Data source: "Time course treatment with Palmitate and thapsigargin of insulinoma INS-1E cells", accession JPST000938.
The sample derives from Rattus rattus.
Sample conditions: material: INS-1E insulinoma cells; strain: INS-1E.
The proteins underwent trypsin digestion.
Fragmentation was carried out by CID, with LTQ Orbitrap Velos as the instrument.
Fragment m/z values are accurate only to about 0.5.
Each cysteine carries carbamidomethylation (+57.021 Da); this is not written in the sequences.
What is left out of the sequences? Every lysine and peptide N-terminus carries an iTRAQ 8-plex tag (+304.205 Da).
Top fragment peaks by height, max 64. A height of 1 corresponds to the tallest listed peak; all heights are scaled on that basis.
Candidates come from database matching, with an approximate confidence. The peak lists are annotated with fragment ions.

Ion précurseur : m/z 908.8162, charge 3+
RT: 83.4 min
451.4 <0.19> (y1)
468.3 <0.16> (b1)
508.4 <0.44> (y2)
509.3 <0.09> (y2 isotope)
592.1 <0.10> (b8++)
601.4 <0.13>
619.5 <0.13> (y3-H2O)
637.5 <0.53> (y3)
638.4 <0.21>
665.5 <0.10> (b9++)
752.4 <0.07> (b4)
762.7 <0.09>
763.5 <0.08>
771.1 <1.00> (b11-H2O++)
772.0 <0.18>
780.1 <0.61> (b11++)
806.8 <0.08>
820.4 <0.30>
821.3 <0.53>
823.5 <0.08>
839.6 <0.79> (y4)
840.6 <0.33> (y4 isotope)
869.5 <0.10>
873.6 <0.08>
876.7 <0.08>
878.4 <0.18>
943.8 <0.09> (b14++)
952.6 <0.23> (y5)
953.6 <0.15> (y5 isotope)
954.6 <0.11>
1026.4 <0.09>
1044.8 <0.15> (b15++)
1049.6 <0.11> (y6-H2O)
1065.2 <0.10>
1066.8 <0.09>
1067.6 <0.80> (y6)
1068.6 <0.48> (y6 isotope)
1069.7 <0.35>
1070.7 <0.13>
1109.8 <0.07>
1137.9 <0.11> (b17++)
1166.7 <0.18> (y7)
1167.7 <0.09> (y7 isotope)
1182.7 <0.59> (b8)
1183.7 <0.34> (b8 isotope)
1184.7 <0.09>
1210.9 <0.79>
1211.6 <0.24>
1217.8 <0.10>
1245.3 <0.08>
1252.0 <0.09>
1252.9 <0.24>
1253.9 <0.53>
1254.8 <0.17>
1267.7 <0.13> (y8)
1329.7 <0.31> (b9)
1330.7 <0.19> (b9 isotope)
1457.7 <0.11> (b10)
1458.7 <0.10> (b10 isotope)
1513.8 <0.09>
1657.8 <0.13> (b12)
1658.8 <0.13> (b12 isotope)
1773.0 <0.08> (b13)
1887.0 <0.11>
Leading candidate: YGINTTDIFQTVDLW[Oxidation]EGK 0.75
Measured neutral mass: 2723.427 Da